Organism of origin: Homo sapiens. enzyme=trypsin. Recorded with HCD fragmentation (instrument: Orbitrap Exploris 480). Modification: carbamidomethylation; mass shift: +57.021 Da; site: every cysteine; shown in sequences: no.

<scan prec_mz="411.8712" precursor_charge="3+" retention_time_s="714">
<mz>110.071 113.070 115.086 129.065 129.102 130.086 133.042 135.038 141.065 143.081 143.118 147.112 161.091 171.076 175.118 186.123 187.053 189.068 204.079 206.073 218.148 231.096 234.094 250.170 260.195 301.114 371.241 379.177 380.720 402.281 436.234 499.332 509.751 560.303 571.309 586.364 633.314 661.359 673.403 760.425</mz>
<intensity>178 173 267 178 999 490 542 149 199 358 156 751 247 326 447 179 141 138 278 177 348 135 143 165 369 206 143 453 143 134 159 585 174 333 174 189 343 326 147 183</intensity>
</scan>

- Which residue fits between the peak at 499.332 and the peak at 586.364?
  The two peaks differ by 87.032; this matches serine (S), residue mass 87.032.

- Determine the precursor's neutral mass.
  1232.592 Da, where the mass equals 3 times (m/z − 1.00728).

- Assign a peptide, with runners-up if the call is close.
  NTEESSSPVRK
Conf.: 99%

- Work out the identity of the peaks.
  129.102  y1-H2O
130.086  y1-NH3
147.112  y1
250.170  y4^2
380.720  y7^2
402.281  y3
436.234  y8-H2O^2
499.332  y4
586.364  y5
673.403  y6
760.425  y7

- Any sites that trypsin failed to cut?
  The sequence shows 1: after R10.

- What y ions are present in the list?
  y1, y3, y4, y5, y6 and y7.